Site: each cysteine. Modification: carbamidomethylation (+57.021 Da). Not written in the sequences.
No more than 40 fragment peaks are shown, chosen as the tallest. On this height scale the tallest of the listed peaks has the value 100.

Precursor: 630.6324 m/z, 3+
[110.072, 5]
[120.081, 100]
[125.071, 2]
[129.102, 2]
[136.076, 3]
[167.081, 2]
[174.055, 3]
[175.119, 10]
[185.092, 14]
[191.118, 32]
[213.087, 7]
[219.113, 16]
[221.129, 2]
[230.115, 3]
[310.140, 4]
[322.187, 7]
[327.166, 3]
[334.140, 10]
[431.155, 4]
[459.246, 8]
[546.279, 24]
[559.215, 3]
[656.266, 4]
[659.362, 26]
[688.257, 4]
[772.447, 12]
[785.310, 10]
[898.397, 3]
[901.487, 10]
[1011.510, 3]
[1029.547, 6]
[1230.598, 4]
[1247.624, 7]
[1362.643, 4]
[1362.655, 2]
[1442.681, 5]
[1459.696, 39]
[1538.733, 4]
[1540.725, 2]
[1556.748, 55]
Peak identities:
- imm F, 120.081
- y12, 1556.748
- y11, 1459.696
- a2, 191.118
- y5, 659.362
- y4, 546.279
- b2, 219.113
- internal DP-CO, 185.092
- y6, 772.447
- y7, 901.487
- b3, 334.140
- internal PPDW(diox)QE, 785.310
- y1, 175.119
- y3, 459.246
- internal DP, 213.087
- y2, 322.187
- y9, 1247.624
- y8, 1029.547
- y11-NH3, 1442.681
- imm H, 110.072
- internal PDW(diox)QE, 688.257
- y12-H2O, 1538.733
- internal PDW(diox), 431.155
- internal DPP, 310.140
- internal PPDW(diox)Q, 656.266
- y10, 1362.643
- y9-NH3, 1230.598
- internal PDW(diox)Q, 559.215
Proposed sequence: FADPPDW(diox)QEILSHFR (confidence 0.90)
Elemental formula: C87H120N22O26 | Calculated monoisotopic mass: 1888.8744 Da | Mass error: +0.5 ppm | Matched intensity: 93% | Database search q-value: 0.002

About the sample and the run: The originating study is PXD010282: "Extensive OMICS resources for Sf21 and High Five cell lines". Species listed for the study: Spodoptera frugiperda and Trichoplusia ni. Sample conditions: strain: Sf21; material: cells; extract: tryptic peptides, high pH reversed-phase prefractionated; method: MaxQuant Andromeda peak list, HCD FTMS. Digestion of the proteins employed trypsin. The software merged each recognised isotope cluster into one peak at charge 1.